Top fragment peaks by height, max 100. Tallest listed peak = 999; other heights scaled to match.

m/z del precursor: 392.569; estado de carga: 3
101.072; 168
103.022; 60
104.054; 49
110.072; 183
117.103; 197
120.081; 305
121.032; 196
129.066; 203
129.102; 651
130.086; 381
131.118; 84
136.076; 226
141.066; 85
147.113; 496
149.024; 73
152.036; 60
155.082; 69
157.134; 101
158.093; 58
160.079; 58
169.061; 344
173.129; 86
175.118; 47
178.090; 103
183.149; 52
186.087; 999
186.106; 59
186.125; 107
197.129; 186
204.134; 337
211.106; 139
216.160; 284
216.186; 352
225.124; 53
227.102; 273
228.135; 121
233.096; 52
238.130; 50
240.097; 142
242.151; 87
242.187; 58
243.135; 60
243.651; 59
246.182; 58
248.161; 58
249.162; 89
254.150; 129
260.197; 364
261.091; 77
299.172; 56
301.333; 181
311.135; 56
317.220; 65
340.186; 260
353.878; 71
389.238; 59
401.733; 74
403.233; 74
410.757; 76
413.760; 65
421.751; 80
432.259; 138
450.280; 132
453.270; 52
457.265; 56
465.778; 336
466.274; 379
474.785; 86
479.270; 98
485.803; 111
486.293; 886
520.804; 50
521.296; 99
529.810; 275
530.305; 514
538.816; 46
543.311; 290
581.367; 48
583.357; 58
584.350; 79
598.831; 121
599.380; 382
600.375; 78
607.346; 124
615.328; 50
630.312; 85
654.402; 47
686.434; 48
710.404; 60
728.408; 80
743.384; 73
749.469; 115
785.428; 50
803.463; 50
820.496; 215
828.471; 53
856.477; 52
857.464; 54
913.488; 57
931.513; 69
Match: VQQAYRLLGK
Chance of being right: 0.99
Mods: none
Calculated mass: 1174.6822 Da
Source protein: Syndetin (Vps50, Q8CI71)
Residues: 256-265
Taxon: Mus musculus
Marked peaks: y1 147.113, y2 204.134, y3 317.220, y6 749.469, y7 820.496, y7++ 410.757, y8++ 474.785, y9++ 538.816, b2 228.135, y1-H2O 129.102, y1-NH3 130.086, y2-H2O 186.125, y8-NH3++ 466.274, y9-NH3++ 530.305, b2-NH3 211.106, Imm-Q 101.072, Imm-Y 136.076

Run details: The sample was taken from Mus musculus. Sample details: strain: C57BL/10J; extract: SDS lysate, MED FASP LysC and trypsin digest. Peptides were produced with trypsin as the protease. Peptides were fragmented with HCD and the spectra were recorded on Q Exactive HF.